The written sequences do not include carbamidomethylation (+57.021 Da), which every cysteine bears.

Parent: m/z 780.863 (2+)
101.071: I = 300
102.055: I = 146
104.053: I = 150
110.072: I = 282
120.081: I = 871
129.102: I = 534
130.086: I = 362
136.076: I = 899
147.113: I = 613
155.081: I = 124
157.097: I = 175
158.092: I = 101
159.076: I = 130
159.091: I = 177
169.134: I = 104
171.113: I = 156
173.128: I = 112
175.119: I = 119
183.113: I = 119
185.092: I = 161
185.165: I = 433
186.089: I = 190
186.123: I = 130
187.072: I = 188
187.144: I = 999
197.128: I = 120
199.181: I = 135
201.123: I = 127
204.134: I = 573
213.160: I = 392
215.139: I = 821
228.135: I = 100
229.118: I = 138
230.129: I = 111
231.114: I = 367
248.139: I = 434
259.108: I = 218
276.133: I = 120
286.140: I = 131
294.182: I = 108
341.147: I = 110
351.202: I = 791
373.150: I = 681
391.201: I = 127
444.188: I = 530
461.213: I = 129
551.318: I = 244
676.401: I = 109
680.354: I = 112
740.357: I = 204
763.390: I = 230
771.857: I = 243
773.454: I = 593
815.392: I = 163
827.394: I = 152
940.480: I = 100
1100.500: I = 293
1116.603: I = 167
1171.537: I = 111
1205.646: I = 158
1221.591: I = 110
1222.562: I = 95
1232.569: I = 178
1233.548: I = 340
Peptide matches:
1. QFNACIM[Oxidation]ETVFGK	99%
PTMs: oxidation on M7 | Calculated monoisotopic mass: 1559.7112 Da | Cleavages seen: 10 of 12 | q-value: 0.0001 | From protein: Opsin-1, short-wave-sensitive 1 (opn1sw1, Q9W6A9) | Taxon: Danio rerio | Observed mass: 1559.711 Da | Order not fixed by the main ion series: Q1-F2, T9-V10
Marked peaks: 147.113 (y1), 204.134 (y2), 351.202 (y3), 551.318 (y5), 680.354 (y6), 827.394 (y7), 940.480 (y8), 1100.500 (y9), 1171.537 (y10), 276.133 (b2), 461.213 (b4), 129.102 (y1-H2O), 130.086 (y1-NH3), 186.123 (y2-H2O), 1221.591 (y11-CH4SO), 259.108 (b2-NH3), 373.150 (b3-NH3), 444.188 (b4-NH3), 101.071 (a1), 248.139 (a2), 771.857 (p-H2O 2+), 173.128 (internal-TV-CO), 183.113 (internal-TV-H2O), 201.123 (internal-TV), 102.055 (imm E), 104.053 (imm M), 120.081 (imm F)

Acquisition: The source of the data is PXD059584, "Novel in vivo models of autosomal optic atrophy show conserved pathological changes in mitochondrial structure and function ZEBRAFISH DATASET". Sample: Danio rerio. The sample: material: larval heads. Cleavage enzyme: trypsin. Spectrometer: Q Exactive. The software merged each recognised isotope cluster into one peak at charge 1.